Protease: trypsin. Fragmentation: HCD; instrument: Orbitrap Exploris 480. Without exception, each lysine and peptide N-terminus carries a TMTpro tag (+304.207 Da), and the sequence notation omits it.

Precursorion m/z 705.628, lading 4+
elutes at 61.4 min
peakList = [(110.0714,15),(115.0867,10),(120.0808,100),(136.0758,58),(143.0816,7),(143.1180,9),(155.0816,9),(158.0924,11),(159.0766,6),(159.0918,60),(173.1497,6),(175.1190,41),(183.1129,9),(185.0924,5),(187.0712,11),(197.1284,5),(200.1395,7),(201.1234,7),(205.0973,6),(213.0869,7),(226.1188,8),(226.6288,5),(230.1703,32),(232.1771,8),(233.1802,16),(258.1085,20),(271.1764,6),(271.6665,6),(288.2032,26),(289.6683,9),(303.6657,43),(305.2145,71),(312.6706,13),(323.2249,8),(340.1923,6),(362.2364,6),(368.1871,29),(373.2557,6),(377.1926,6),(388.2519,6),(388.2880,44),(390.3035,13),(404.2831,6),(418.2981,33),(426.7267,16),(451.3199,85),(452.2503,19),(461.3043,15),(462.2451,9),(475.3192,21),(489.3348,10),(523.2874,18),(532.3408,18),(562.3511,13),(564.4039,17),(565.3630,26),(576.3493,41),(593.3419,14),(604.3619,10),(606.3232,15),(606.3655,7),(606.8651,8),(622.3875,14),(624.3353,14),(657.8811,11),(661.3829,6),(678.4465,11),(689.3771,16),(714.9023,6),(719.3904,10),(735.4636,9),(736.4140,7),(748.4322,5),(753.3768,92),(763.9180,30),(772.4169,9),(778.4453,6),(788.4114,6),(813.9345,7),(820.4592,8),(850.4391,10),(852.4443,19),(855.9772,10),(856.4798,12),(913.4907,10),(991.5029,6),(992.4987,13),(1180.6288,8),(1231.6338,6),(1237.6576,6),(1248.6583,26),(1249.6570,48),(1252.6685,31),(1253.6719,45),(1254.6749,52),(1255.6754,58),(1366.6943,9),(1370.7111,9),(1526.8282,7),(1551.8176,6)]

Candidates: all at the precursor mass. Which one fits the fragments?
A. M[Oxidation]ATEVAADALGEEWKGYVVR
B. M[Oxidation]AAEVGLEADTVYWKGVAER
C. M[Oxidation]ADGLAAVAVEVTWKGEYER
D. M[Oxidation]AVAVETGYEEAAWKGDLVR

A, sequence M[Oxidation]ATEVAADALGEEWKGYVVR.

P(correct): 0.99
Fragment annotation: 136.0758 imm Y, 158.0924 y1-NH3, 159.0918 imm W, 175.1190 y1, 258.1085 int AAD, 305.2145 whole tag, 373.2557 y3, 452.2503 b1, 523.2874 b2, 593.3419 y5, 606.3232 b3-H2O, 606.3655 y7++, 606.8651 y7++ isotope, 624.3353 b3, 689.3771 b4-CH4SO, 748.4322 int EWK, 753.3768 b4, 763.9180 y10++, 820.4592 y11++, 852.4443 b5, 855.9772 y12++, 856.4798 y12++ isotope, 913.4907 y13++, 1526.8282 y10